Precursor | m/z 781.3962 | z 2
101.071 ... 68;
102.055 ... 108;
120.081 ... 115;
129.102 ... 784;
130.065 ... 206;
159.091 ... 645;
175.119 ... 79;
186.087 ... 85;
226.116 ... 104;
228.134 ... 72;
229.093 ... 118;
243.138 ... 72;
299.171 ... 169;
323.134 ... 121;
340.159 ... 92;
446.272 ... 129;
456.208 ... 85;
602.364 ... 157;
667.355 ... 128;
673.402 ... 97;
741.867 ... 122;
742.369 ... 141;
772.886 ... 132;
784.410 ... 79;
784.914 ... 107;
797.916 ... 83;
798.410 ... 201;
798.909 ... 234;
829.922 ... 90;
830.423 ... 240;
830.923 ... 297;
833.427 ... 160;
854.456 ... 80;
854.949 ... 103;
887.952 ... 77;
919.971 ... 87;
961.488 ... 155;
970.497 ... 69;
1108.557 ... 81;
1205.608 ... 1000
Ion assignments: 101.071: immonium Q | 120.081: immonium F | 175.119: y1 | 228.134: int AGV | 229.093: b2 | 299.171: int AGVA | 340.159: b3-NH3 | 446.272: y4 | 602.364: y6 | 667.355: y12(2+) | 673.402: y7 | 772.886: precursor-NH3(2+) | 833.427: y8 | 961.488: y9 | 1108.557: y10 | 1205.608: y11
Sequence: NNKPFQC(cam)AGVALSR, probability 99%
Calculated monoisotopic mass: 1560.7831 Da
Mass error: -3.4 ppm
Share of listed intensity explained: 39%
Neutral mass: 1560.778 Da
Stretches of unproven order: G9-V10, A11-S13

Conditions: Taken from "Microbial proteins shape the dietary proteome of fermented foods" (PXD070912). The sample: material: tempeh; extract: SDS lysate, S-Trap tryptic peptides. Protein digestion was performed with trypsin. The measurements used Orbitrap Exploris 480 as the mass spectrometer and HCD for fragmentation.